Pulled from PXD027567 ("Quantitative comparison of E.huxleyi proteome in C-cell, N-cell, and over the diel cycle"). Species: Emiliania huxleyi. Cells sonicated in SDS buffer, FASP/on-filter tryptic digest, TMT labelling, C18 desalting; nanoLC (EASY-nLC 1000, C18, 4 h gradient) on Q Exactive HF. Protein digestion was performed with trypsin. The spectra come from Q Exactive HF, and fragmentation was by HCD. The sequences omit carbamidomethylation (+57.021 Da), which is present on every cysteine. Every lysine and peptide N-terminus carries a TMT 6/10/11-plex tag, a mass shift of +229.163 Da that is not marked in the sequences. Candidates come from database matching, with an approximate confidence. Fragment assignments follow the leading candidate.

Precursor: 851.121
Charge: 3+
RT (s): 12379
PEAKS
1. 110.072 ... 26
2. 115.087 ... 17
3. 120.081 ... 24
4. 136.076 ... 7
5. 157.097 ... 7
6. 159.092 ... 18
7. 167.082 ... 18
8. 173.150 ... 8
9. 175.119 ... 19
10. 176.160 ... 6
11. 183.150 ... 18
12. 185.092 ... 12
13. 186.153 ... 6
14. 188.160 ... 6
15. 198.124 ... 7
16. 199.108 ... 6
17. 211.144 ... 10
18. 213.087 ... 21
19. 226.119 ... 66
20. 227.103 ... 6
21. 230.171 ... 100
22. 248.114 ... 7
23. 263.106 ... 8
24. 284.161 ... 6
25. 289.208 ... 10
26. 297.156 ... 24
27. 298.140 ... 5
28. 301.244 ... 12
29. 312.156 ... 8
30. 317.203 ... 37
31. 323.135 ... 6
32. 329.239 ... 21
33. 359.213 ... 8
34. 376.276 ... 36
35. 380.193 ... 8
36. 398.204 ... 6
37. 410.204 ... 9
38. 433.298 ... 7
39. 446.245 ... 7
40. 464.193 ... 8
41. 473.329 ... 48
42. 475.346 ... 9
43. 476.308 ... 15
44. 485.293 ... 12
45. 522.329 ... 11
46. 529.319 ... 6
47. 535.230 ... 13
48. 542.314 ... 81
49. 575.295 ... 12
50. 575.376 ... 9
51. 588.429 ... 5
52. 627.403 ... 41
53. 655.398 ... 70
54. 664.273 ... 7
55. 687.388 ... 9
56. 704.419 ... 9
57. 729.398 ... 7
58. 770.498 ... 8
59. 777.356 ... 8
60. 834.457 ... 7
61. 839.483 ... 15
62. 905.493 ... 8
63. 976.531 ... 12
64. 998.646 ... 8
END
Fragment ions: {"175.12": "y1", "226.12": "int(PAG)", "230.17": "whole tag", "289.21": "a1", "297.16": "int(PQA)", "317.20": "b1", "398.20": "int(PQAT)", "410.20": "int(PSPQ)", "464.19": "y3", "485.29": "b3", "535.23": "y4", "542.31": "b4", "627.40": "a5", "655.40": "b5", "664.27": "y5", "777.36": "y6", "839.48": "b7"}
Ranking:
* SPAGIPSPQATPLTNLLEACER, probability 0.90
Modifications: only the fixed ones
Formula: C107[13C]4H184N29[15N]O36S
Explained intensity: 49%
Bonds covered: 10 of 21
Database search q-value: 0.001
Observed mass: 2550.341 Da
Probable co-eluting peptide: VFVEPEALIVK, charge 2, m/z 851.53; its peaks: y1 376.28, y2 475.35, b2 476.31, b3 575.38, y3 588.43, b4 704.42, y7 998.65